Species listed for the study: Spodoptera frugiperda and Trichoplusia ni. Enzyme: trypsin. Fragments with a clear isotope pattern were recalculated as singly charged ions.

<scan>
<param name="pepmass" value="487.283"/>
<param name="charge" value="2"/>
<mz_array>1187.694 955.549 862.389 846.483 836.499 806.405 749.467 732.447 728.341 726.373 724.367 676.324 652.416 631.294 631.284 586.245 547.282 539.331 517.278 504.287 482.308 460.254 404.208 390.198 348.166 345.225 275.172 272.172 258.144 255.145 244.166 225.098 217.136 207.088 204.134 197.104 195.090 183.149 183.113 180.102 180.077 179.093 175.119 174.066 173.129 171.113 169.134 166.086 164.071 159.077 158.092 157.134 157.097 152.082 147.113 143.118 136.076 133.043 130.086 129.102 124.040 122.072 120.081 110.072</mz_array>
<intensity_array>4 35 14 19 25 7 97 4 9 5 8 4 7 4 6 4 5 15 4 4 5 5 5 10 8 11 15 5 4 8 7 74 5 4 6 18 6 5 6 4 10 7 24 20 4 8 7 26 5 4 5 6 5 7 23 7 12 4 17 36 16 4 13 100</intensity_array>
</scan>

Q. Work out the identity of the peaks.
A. 175.119: y1; 272.172: y2; 482.308: y4; 539.331: y5; 652.416: y6; 749.467: y7; 836.499: y8; 225.098: b2; 158.092: y1-NH3; 255.145: y2-NH3; 732.447: y7-NH3; 207.088: b2-H2O; 197.104: a2; 143.118: internal-LG-CO; 171.113: internal-LG; 110.072: Imm-H

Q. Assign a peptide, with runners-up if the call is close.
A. HSPLGPIPR
Estimated confidence: 99%
Other possibilities: none in contention

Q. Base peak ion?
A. Assignment for m/z 110.072: Imm-H, i.e. the immonium ion of histidine.

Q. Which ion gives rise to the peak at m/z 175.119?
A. The signal at m/z 175.119 is annotated y1: the last residue (R), charge 1+.